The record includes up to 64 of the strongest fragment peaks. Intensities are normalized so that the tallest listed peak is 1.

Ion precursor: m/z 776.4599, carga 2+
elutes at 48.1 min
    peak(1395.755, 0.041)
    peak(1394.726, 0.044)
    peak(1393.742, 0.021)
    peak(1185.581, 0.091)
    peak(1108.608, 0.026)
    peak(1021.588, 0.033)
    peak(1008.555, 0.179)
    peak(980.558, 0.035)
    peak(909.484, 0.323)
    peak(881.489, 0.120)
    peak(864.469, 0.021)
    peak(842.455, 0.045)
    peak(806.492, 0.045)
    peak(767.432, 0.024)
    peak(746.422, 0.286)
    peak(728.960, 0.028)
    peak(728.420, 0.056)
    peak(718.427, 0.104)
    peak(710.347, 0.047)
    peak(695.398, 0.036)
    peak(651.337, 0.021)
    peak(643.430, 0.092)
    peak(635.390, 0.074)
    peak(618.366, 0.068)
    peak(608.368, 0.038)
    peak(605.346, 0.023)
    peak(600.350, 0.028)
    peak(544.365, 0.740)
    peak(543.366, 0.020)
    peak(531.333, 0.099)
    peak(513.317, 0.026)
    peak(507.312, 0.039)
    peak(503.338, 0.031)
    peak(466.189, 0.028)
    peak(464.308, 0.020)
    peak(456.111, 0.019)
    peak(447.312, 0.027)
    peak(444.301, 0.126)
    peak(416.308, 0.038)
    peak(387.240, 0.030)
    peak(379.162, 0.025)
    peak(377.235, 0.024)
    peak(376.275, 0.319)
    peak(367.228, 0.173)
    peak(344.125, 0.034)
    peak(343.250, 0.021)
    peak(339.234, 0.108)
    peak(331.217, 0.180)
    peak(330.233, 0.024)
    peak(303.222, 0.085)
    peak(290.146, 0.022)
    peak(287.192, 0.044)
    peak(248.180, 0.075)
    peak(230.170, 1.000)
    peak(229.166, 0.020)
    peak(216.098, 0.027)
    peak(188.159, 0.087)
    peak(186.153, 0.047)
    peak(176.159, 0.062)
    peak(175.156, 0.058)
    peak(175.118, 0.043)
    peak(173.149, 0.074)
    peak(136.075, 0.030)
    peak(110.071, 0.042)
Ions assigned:
230.170  cleaved tag
544.365  y(3)
909.484  b(6)
376.275  y(1)
746.422  b(5)
331.217  b(1)
1008.555  b(7)
444.301  b(2)
881.489  a(6)
718.427  a(5)
531.333  b(3)
643.430  y(4)
303.222  a(1)
618.366  b(4)
728.420  b(5)-18
806.492  y(5)
416.308  a(2)
980.558  a(7)
1021.588  y(7)
503.338  a(3)
136.075  imm Y
600.350  b(4)-18
466.189  int SSQY
216.098  int SQ
447.312  y(2)
1108.608  y(8)
513.317  b(3)-18
379.162  int SQY
Peptide: [TMT6plex]-TLSSQYVPAK[TMT6plex]
Conf.: 99%
Mods: a TMT 6/10/11-plex tag on the N-terminus and a TMT 6/10/11-plex tag on K10
Monoisotopic mass: 1550.9074 Da
Precursor mass error: -1.4 ppm
Matched intensity: 72%
Bonds covered: 9 of 9
Observed mass: 1550.905 Da
Order not fixed by the main ion series: none

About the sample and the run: Species in the dataset: Homo sapiens and Mus musculus. Conditions of this sample: method: TMT isobaric labelling, high pH reversed-phase fractionation, nanoLC-MS/MS DDA; fraction: fraction 3. The peptides come from proteins digested with trypsin. Fragmentation method: HCD.